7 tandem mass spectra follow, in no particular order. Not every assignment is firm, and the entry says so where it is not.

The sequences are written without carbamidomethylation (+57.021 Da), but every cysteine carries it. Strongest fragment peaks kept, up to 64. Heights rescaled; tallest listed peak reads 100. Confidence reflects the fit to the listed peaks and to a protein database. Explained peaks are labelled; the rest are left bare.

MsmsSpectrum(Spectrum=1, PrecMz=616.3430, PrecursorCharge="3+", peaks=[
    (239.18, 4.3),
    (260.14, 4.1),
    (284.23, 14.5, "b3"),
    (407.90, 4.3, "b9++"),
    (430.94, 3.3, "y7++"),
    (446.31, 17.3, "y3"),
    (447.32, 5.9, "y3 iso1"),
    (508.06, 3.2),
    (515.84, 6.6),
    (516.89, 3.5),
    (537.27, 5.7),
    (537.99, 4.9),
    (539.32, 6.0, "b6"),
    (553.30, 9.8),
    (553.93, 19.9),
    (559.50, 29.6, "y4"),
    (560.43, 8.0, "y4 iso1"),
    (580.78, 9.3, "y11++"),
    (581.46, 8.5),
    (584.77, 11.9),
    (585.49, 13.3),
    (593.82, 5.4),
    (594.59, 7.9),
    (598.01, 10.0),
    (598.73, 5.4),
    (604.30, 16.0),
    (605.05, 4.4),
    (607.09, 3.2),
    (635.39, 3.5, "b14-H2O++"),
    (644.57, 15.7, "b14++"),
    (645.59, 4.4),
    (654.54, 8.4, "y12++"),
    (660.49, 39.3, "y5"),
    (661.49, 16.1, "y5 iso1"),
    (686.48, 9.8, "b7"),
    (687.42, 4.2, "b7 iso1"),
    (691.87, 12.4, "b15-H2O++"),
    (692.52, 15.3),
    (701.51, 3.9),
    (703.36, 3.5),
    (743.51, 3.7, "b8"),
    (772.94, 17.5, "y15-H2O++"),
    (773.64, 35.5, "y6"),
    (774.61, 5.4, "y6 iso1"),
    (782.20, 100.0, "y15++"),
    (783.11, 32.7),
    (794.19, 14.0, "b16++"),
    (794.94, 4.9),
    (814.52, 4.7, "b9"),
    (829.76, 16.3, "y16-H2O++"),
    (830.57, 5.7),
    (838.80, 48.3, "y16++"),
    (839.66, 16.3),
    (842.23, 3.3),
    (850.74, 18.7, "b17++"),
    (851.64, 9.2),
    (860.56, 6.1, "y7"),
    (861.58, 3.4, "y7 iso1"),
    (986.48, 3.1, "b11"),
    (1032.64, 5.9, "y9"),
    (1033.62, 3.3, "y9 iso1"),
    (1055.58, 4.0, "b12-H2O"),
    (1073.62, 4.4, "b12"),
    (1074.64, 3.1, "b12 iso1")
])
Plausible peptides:
1. AVLPSAFGAGDSLTIWLK as its M+1 isotope: confident, 99%
Mods: none; Molecular formula: C87H136N20O24; Intensity explained: 67%; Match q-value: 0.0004

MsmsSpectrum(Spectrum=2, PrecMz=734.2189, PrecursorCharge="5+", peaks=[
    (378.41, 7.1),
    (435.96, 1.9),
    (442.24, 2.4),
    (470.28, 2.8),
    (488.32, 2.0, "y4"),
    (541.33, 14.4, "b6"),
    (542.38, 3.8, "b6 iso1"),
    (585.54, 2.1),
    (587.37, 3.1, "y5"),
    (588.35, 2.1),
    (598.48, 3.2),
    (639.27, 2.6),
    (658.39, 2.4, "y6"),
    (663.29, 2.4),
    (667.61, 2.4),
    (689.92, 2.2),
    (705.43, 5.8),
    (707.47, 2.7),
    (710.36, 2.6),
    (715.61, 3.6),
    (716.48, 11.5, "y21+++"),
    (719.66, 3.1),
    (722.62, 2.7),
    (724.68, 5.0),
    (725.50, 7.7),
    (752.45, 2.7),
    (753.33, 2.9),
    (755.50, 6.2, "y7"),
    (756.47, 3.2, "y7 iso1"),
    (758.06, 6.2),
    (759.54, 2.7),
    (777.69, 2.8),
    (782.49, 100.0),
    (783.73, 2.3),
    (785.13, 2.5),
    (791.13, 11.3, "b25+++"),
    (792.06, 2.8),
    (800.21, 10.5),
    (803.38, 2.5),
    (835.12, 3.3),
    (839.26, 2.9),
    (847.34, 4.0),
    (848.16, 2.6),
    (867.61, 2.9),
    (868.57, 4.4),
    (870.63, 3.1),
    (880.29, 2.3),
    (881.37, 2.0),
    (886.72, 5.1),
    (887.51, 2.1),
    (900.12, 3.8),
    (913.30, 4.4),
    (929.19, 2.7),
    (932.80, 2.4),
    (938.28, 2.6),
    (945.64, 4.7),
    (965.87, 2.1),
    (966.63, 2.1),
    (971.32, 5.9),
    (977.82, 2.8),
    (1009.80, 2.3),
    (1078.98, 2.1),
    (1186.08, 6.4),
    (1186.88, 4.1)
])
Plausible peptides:
1. VVEAAAPPPPPVPKPAPPPPAPKPAVPEVDPAVELAR as its M+2 isotope: probable, 90%
Mods: none; Molecular formula: C172H274N42O46; Intensity explained: 17%; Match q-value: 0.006

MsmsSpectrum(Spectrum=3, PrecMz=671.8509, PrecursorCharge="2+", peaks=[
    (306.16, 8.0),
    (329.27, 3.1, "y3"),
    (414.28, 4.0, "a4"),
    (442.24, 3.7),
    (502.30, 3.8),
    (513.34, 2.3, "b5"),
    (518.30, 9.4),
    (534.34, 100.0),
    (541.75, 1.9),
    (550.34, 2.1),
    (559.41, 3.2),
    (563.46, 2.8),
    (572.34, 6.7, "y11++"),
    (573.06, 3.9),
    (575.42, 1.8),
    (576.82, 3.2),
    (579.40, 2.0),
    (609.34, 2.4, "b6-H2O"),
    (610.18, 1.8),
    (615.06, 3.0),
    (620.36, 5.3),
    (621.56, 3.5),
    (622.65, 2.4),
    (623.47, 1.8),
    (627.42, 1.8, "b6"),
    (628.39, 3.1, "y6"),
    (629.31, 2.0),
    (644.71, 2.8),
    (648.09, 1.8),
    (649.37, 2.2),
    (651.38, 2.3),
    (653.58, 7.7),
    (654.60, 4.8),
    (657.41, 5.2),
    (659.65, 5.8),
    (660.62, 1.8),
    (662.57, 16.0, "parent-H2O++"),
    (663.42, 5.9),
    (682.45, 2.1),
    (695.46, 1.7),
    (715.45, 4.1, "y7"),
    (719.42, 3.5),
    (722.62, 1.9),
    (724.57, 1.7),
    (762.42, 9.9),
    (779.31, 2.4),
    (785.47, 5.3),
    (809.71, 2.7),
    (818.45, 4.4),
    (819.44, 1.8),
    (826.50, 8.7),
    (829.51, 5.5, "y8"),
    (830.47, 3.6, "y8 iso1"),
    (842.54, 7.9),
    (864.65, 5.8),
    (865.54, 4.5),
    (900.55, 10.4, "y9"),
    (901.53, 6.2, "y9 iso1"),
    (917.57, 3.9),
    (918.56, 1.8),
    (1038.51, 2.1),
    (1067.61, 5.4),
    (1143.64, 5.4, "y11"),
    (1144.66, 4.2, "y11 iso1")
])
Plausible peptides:
1. VVGWANSGELGPR as its M+1 isotope: confident, 99%
Mods: none; Molecular formula: C59H92N18O18; Intensity explained: 22%; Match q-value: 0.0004

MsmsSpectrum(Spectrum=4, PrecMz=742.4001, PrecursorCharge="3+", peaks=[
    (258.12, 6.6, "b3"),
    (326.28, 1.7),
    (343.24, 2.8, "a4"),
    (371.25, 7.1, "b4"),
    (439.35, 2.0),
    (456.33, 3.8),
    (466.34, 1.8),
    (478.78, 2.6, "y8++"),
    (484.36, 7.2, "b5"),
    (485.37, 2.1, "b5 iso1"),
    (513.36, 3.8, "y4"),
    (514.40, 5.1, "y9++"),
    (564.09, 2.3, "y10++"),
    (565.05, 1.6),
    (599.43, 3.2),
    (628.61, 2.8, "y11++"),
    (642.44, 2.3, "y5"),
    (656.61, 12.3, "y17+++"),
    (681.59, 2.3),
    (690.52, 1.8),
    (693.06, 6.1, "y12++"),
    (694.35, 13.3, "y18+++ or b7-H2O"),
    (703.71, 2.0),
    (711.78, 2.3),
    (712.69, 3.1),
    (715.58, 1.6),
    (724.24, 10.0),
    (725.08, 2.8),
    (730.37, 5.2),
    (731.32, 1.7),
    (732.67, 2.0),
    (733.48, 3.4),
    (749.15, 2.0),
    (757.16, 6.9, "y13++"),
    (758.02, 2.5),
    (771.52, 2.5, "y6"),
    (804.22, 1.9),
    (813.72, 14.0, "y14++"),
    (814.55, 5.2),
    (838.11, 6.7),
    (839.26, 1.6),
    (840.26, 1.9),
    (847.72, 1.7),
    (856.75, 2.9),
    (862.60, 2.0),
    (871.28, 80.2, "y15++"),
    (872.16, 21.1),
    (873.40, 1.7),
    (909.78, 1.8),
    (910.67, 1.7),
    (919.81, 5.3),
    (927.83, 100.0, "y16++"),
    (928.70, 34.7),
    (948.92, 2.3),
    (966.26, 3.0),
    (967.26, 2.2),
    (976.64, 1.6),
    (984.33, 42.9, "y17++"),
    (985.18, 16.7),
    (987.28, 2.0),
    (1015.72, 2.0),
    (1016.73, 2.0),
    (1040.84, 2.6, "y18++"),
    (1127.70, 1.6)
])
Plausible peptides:
1. SGLLLDLQEEVAGKEEPQLR as its M+1 isotope: confident, 99%
Mods: none; Molecular formula: C96H162N26O34; Intensity explained: 64%; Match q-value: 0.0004

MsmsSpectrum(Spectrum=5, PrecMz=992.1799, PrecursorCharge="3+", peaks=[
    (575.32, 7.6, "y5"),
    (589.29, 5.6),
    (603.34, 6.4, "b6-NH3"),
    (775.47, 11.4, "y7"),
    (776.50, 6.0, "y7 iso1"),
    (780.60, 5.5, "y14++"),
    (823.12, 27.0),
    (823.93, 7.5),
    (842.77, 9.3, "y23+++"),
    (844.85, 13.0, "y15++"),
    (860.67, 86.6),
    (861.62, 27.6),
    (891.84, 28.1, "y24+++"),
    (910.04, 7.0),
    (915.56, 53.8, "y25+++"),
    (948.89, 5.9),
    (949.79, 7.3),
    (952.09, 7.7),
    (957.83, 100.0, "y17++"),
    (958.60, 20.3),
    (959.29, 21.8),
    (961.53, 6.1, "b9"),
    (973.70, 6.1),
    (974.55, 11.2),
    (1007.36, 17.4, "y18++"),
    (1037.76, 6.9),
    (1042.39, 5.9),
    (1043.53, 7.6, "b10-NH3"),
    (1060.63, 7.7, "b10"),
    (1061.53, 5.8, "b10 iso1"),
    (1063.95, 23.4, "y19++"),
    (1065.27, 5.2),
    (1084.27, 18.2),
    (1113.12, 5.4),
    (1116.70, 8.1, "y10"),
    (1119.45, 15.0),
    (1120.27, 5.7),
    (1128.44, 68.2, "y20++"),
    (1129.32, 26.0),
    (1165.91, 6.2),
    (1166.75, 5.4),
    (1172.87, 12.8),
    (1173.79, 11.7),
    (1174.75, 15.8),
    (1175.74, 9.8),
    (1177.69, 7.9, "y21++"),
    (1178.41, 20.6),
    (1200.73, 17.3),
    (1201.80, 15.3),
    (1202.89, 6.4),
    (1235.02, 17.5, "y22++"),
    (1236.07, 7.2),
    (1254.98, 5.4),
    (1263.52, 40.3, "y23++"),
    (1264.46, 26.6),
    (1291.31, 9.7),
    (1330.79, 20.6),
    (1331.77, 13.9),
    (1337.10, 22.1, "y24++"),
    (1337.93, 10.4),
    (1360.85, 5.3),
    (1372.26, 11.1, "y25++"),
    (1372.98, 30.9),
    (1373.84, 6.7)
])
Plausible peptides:
1. VMAFGNVELVPEKGEEKQNVAEMVVAR as its M+1 isotope: likely, 80%
2. VMAFGNVELVPEKGEEKQN(+0.98)VAEMVVAR: unlikely, 15%
3. VMAFGNVELVPEKGEEKQ(+0.98)NVAEMVVAR: unlikely, 5%
Deamidation and a 13C precursor both add about 1 Da.

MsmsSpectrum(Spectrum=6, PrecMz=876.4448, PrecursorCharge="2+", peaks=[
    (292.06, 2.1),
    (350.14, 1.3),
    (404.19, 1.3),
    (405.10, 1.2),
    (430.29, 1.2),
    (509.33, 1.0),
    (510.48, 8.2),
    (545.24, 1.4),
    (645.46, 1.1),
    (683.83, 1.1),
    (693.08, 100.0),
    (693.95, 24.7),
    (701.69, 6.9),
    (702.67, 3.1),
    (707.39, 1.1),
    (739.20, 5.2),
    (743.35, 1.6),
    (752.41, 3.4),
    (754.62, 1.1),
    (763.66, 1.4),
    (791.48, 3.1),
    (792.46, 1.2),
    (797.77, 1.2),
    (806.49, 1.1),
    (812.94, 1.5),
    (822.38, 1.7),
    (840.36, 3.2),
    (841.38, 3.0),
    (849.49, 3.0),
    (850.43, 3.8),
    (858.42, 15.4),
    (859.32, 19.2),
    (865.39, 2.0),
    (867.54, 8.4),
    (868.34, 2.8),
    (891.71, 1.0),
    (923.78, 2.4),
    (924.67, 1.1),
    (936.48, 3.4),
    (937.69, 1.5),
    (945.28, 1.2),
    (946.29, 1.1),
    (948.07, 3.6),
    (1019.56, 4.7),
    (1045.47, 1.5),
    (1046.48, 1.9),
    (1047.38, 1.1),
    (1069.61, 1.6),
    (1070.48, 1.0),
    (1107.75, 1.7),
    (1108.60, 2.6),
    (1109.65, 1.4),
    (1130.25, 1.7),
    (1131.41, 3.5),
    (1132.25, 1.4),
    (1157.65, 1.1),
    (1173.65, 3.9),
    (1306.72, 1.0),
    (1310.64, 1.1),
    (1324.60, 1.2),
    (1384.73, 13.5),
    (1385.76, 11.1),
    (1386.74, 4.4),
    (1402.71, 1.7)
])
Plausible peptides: none found

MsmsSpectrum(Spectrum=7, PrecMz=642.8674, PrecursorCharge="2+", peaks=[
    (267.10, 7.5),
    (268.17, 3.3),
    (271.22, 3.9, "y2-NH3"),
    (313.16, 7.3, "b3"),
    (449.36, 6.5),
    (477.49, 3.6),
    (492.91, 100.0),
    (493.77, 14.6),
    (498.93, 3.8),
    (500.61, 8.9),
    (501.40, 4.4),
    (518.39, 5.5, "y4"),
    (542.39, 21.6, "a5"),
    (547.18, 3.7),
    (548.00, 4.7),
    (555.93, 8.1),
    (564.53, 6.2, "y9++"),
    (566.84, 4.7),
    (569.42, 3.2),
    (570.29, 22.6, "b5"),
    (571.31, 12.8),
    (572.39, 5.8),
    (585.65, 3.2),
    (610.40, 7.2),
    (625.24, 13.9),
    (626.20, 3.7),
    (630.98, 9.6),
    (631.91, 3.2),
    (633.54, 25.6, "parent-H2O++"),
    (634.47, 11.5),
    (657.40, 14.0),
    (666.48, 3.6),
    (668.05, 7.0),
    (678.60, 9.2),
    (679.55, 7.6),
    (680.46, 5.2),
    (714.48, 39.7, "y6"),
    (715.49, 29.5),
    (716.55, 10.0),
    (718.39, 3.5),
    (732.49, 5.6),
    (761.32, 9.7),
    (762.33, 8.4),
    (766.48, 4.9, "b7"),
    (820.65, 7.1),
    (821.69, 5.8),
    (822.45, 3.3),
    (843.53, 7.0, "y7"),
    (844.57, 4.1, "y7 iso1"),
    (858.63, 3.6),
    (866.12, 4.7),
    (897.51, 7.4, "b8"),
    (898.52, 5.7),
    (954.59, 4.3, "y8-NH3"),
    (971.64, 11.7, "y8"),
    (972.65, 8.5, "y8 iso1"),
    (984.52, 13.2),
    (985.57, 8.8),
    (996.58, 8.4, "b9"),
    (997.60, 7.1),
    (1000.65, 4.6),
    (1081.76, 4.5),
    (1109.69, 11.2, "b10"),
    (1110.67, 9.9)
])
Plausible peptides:
1. VGRQEPVMVLR as its M+1 isotope: confident, 99%
Mods: none; Molecular formula: C55H98N18O15S; Intensity explained: 31%; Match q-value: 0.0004

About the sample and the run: The sample was obtained from Chlamydomonas reinhardtii. The enzyme used for digestion was trypsin. Fragment tolerance: 0.5 m/z.